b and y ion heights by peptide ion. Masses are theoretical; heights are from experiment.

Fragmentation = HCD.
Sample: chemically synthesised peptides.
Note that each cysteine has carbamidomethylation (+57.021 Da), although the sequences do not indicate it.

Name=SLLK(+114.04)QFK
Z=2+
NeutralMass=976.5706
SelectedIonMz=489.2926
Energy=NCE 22
m/z (Th)|norm. int.|Annotation
147.113|140|y1
201.123|579|b2
294.181|110|y2
314.207|150|b3
389.235|629|y5^2+
422.240|160|y3
445.777|110|y6^2+
556.345|100|b4
664.378|579|y4
684.404|70|b5
777.462|999|y5
831.472|120|b6
//

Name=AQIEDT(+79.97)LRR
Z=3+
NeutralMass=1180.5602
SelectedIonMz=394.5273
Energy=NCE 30
m/z (Th)|norm. int.|Annotation
175.119|999|y1
200.103|519|b2
222.656|300|y3^2+
331.220|70|y2
370.676|70|y5^2+
444.304|130|y3
491.740|180|y7^2+
//

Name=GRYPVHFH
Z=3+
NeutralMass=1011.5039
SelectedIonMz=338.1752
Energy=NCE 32
m/z (Th)|norm. int.|Annotation
156.077|480|y1
214.130|629|b2
220.606|80|y3^2+
303.145|270|y2
377.193|999|b3
440.204|80|y3
474.246|20|b4
539.273|20|y4
573.314|70|b5
//

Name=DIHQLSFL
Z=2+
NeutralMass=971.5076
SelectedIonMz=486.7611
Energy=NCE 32
m/z (Th)|norm. int.|Annotation
132.102|979|y1
279.170|420|y2
347.680|80|b6^2+
366.177|679|b3
494.236|999|b4
607.320|659|b5
694.352|529|b6
841.420|50|b7
//

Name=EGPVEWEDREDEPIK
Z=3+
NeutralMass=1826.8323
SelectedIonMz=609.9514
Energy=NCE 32
m/z (Th)|norm. int.|Annotation
147.113|220|y1
187.071|30|b2
260.197|30|y2
284.124|10|b3
357.250|200|y3
383.193|10|b4
443.735|60|y7^2+
486.292|110|y4
501.249|110|y8^2+
565.770|170|y9^2+
601.319|30|y5
658.810|819|y10^2+
723.331|999|y11^2+
772.865|240|y12^2+
821.391|100|y13^2+
849.902|40|y14^2+
886.463|20|y7
1001.490|10|y8
1130.532|10|y9
//

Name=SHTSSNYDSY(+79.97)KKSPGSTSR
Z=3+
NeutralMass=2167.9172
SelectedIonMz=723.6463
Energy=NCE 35
m/z (Th)|norm. int.|Annotation
175.119|50|y1
225.098|999|b2
302.656|10|y6^2+
326.146|160|b3
363.199|20|y3
410.220|20|y8^2+
450.231|10|y4
474.267|20|y9^2+
500.210|20|b5
507.252|60|y5
595.782|50|y10^2+
604.305|649|y6
614.253|20|b6
639.298|110|y11^2+
691.337|619|y7
696.811|40|y12^2+
739.801|20|b12^2+
778.343|40|y13^2+
783.317|20|b13^2+
819.432|310|y8
835.365|20|y14^2+
878.881|80|y15^2+
892.343|50|b8
922.397|150|y16^2+
947.527|90|y9
972.920|230|y17^2+
1190.557|20|y10
1277.589|50|y11
1392.615|70|y12
//

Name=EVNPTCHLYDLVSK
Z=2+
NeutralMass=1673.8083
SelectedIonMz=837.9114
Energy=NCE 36
m/z (Th)|norm. int.|Annotation
147.113|350|y1
229.118|400|b2
234.145|999|y2
333.213|230|y3
343.161|90|b3
446.297|170|y4
487.769|40|y8^2+
561.324|110|y5
567.784|90|y9^2+
666.834|210|y11^2+
724.388|220|y6
837.472|220|y7
838.351|100|b7
951.435|50|b8
974.531|200|y8
1114.499|120|b9
1134.561|120|y9
1229.526|170|b10
1235.609|90|y10
1332.662|190|y11
1342.610|80|b11
//

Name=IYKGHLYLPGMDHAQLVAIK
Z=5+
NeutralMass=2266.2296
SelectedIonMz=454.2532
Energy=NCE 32
m/z (Th)|norm. int.|Annotation
147.113|869|y1
166.121|20|y3^2+
215.655|10|y4^2+
260.197|360|y2
277.155|220|b2
300.169|40|b5^2+
331.234|999|y3
356.711|190|b6^2+
427.232|70|y12^3+
430.302|240|y4
438.242|539|b7^2+
440.274|110|y8^2+
462.271|10|b4
494.784|490|b8^2+
497.788|110|y9^2+
509.259|80|b13^3+
532.938|20|b14^3+
543.311|10|b9^2+
543.386|60|y5
563.308|80|y10^2+
571.821|50|b10^2+
575.624|100|b15^3+
591.819|250|y11^2+
599.330|470|b5
640.345|100|y12^2+
671.445|50|y6
694.855|60|b12^2+
712.414|599|b6
742.482|100|y7
763.385|140|b13^2+
798.903|80|b14^2+
862.932|80|b15^2+
875.477|450|b7
879.541|30|y8
988.561|230|b8
994.568|20|y9
//

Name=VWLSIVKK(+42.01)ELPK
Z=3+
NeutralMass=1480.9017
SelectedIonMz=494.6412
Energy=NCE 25
m/z (Th)|norm. int.|Annotation
244.166|40|y2
286.155|160|b2
357.250|10|y3
399.239|10|b3
442.284|20|y7^2+
498.816|30|b8^2+
542.342|210|y9^2+
598.884|999|y10^2+
656.398|20|y5
691.924|529|y11^2+
784.493|30|y6
883.561|20|y7
1083.677|10|y9
//

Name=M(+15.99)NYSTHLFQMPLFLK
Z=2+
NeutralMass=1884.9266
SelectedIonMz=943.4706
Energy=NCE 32
m/z (Th)|norm. int.|Annotation
147.113|659|y1
260.197|629|y2
262.086|270|b2
407.265|509|y3
425.149|539|b3
569.753|769|b9^2+
617.402|999|y5
635.273|250|b10^2+
637.360|160|y10^2+
683.800|230|b11^2+
863.372|290|b7
1023.570|679|y8
1136.654|549|y9
1138.499|480|b9
1269.539|729|b10
//

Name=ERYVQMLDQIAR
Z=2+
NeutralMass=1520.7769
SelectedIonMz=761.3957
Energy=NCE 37
m/z (Th)|norm. int.|Annotation
175.119|639|y1
246.156|110|y2
286.151|230|b2
359.240|60|y3
404.195|70|b6^2+
449.214|60|b3
460.737|20|b7^2+
487.299|999|y4
518.250|30|b8^2+
548.283|100|b4
582.279|20|b9^2+
602.326|180|y5
676.341|210|b5
696.874|460|y11^2+
715.410|200|y6
807.382|230|b6
846.450|350|y7
920.466|120|b7
974.509|420|y8
1035.493|879|b8
1073.577|280|y9
1163.551|290|b9
1236.641|350|y10
1276.635|60|b10
1347.673|80|b11
//

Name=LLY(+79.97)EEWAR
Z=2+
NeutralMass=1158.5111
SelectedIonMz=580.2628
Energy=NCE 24
m/z (Th)|norm. int.|Annotation
175.119|60|y1
227.175|280|b2
246.156|60|y2
432.235|110|y3
470.205|120|b3
523.721|480|y7^2+
561.278|90|y4
599.248|60|b4
690.321|170|y5
728.290|30|b5
914.370|10|b6
933.350|999|y6
985.407|20|b7
1046.434|150|y7
//

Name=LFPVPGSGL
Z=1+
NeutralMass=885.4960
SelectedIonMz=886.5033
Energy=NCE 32
m/z (Th)|norm. int.|Annotation
261.160|100|b2
276.155|30|y3
333.177|20|y4
358.213|90|b3
430.230|999|y5
457.281|20|b4
529.298|20|y6
626.351|90|y7
773.419|10|y8
//